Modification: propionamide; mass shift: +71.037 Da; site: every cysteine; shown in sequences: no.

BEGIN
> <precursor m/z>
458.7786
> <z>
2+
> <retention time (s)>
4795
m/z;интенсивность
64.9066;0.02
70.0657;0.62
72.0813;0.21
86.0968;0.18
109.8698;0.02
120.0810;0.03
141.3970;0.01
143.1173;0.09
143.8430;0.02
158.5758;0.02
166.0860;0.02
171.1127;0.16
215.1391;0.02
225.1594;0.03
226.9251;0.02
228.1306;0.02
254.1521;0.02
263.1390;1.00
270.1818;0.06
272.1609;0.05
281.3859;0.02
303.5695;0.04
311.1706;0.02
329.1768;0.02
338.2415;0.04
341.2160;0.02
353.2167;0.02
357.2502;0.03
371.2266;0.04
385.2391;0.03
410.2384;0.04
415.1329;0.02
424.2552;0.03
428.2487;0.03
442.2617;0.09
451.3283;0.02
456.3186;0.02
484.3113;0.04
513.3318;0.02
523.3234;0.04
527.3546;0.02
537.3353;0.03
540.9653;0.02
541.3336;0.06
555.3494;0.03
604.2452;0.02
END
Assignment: VAVLTGLPF
How sure: 0.95
PTMs: none | Calculated monoisotopic mass: 915.5430 Da | Matched intensity: 78% | Cleavages seen: 6 of 8 | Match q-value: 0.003 | Neutral mass: 915.543 Da | Residues whose order the peaks leave open: V1-A2, L4-T5
Marked peaks:
166.0860	y1
263.1390	y2
171.1127	b2
270.1818	b3
484.3113	b5
541.3336	b6
523.3234	b6-H2O
143.1173	a2
456.3186	a5
215.1391	internal LT
254.1521	internal LTG-H2O
272.1609	internal LTG
371.2266	internal VLTG
70.0657	imm P
72.0813	imm V
86.0968	imm L/I
120.0810	imm F

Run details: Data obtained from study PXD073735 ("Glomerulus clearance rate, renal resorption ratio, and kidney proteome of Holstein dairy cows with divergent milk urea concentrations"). Organism(s): Bos taurus. Sample details: strain: German Holstein; material: kidney cortex and medulla; medium: total mixed ration, 15% crude protein. Proteins were cut into peptides with trypsin. Note that the instrument was Q Exactive HF.